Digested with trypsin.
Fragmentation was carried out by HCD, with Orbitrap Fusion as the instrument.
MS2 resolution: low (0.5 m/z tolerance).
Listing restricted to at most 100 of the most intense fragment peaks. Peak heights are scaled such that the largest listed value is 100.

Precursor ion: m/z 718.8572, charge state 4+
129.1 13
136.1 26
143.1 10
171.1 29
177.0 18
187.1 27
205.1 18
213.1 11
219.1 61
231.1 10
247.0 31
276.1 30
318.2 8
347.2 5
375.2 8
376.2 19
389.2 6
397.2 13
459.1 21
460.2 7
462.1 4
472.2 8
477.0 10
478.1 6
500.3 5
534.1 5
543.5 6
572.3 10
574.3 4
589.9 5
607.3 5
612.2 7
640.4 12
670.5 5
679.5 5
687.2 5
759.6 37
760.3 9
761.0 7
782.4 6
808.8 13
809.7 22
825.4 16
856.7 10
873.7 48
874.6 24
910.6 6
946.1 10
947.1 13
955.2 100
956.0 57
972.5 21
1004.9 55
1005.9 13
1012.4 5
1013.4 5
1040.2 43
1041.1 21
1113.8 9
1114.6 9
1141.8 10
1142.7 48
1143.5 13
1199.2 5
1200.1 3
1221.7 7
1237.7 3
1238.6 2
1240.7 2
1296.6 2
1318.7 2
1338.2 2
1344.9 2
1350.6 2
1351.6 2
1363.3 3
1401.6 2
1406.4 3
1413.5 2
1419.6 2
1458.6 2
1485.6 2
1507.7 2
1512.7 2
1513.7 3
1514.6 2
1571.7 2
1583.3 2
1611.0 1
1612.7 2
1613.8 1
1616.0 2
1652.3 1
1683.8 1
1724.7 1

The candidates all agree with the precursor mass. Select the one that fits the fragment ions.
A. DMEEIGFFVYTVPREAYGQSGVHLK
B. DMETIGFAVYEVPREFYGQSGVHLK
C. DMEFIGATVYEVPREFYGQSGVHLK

Candidate B.

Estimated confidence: 99%
Fragment assignments: 129.1 -> y1-H2O; 136.1 -> Imm-Y; 219.1 -> a2; 247.0 -> b2; 376.2 -> b3; 397.2 -> y3; 459.1 -> b4-H2O; 460.2 -> b4-H2O iso1; 477.0 -> b4; 572.3 -> b5-H2O; 640.4 -> y6; 759.6 -> y13²⁺; 808.8 -> y14²⁺; 825.4 -> y8; 873.7 -> y15²⁺; 946.1 -> y16-H2O²⁺; 955.2 -> y16²⁺; 1004.9 -> y17²⁺; 1040.2 -> y18²⁺; 1113.8 -> y19²⁺; 1141.8 -> y20²⁺